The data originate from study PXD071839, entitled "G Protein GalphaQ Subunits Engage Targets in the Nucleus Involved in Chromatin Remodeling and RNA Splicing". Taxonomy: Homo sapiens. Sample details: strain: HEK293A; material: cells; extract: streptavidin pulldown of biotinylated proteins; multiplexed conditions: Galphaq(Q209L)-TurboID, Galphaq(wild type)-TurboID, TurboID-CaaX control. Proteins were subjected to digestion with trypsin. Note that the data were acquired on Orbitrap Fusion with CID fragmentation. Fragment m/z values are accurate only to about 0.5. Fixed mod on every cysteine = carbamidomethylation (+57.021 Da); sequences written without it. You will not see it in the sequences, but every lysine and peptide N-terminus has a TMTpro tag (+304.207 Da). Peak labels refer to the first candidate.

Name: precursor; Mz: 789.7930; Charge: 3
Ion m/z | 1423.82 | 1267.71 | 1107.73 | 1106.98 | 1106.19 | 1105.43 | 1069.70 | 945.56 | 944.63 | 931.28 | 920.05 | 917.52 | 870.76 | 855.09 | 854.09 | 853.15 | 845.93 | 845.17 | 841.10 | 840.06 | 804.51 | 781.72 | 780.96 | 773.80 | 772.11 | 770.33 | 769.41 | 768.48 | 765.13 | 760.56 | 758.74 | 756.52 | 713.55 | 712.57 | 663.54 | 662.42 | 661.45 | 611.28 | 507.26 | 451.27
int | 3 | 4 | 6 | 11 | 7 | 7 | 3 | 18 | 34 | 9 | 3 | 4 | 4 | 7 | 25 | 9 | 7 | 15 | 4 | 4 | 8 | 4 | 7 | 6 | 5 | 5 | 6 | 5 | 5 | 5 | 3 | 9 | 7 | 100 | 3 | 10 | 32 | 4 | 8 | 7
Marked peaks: 451.27 = y1, 661.45 = y3, 760.56 = y4, 944.63 = y6, 931.28 = y12^2+, 507.26 = b2, 611.28 = b6^2+, 1423.82 = b8, 712.57 = b8^2+, 804.51 = b10^2+, 854.09 = b11^2+, 845.17 = b11-H2O^2+, 662.42 = y3 M+1, 945.56 = y6 M+1
Peptide matches:
  SDKPNASDPSVPLK - 90%
PTMs: only the fixed ones; Share of listed intensity explained: 66%; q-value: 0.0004; Stretches of unproven order: S1-D2, K3-A6, S7-D8, P9-S10, P12-L13